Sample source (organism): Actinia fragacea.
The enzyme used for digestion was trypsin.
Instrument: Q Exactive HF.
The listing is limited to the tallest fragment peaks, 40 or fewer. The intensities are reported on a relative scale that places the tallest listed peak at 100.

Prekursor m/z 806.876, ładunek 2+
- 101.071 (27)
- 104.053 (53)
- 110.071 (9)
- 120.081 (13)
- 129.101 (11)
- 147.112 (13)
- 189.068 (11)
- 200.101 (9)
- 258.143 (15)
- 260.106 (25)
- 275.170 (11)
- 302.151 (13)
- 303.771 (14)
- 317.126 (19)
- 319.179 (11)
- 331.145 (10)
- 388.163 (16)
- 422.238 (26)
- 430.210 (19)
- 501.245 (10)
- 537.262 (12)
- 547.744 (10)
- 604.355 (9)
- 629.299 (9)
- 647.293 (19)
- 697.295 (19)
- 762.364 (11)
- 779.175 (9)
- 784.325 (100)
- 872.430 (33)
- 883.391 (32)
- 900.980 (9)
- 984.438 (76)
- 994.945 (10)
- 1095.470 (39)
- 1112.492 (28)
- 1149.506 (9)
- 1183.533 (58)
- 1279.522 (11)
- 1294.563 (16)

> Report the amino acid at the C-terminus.
Lysine (K).

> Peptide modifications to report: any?
Yes, list carbamidomethylation on C10.

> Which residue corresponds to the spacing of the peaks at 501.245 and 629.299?
That is a gap of 128.054, so it matches glutamine (Q) (residue mass 128.059).

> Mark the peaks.
101.071 imm(Q) | 104.053 imm(M) | 120.081 imm(F) | 129.101 y1-H2O | 147.112 y1 | 189.068 int GM | 200.101 int QA | 258.143 y2-NH3 | 260.106 int MQ | 275.170 y2 | 302.151 b3 | 317.126 int GMQ | 388.163 int GMQA | 422.238 y3 | 430.210 b4 | 501.245 b5 | 537.262 y4 | 547.744 y9-H2O++ | 629.299 b6 | 647.293 y11-H2O++ | 697.295 y5 | 784.325 y6 | 883.391 y7 | 984.438 y8 | 1095.470 y9-NH3 | 1112.492 y9 | 1183.533 y10 | 1294.563 y11-NH3

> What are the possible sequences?
LGMQAQTVSC(cam)DFQK 0.99

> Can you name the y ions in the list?
y1, y2, y3, y4, y5, y6, y7, y8, y9 and y10.

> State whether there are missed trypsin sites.
Missed cleavages: none.

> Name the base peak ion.
The ion y6 gives the peak at m/z 784.325; it corresponds to the last 6 residues (SCDFQK), charge 1+.

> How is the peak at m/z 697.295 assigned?
m/z 697.295 is identified as y5, representing the last 5 residues (CDFQK), charge 1+.